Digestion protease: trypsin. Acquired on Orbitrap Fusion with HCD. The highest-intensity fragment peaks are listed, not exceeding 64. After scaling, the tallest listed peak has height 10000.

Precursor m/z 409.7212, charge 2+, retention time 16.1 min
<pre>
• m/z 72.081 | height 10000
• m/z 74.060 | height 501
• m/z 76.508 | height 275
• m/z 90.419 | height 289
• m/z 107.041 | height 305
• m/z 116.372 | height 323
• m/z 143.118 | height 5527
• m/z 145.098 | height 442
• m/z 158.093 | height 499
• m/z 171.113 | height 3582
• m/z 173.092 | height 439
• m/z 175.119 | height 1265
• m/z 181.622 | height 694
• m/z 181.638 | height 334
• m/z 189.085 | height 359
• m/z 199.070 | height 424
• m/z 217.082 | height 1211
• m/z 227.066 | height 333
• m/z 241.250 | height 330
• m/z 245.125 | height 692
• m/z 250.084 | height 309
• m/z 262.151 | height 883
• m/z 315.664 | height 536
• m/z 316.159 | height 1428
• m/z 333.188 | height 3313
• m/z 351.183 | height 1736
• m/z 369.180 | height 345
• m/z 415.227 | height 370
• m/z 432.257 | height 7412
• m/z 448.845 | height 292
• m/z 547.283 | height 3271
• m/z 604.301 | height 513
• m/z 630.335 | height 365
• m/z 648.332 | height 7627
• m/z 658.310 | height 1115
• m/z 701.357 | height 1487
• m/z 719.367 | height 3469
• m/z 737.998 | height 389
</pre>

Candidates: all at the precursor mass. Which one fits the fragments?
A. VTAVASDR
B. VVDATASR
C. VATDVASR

The peptide is VATDVASR (C).

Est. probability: 99%
Interpreted peaks: 72.081 imm V, 74.060 imm T, 143.118 a2+, 145.098 int. AT-CO, 158.093 y1-NH3+, 171.113 b2+, 173.092 int. AT, 175.119 y1+, 199.070 int. TD-H2O, 217.082 int. TD, 245.125 y2-NH3+, 262.151 y2+, 315.664 y6-H2O++, 316.159 y3-NH3+, 333.188 y3+, 351.183 y7-H2O++, 369.180 b4-H2O+, 415.227 y4-NH3+, 432.257 y4+, 547.283 y5+, 648.332 y6+, 701.357 y7-H2O+, 719.367 y7+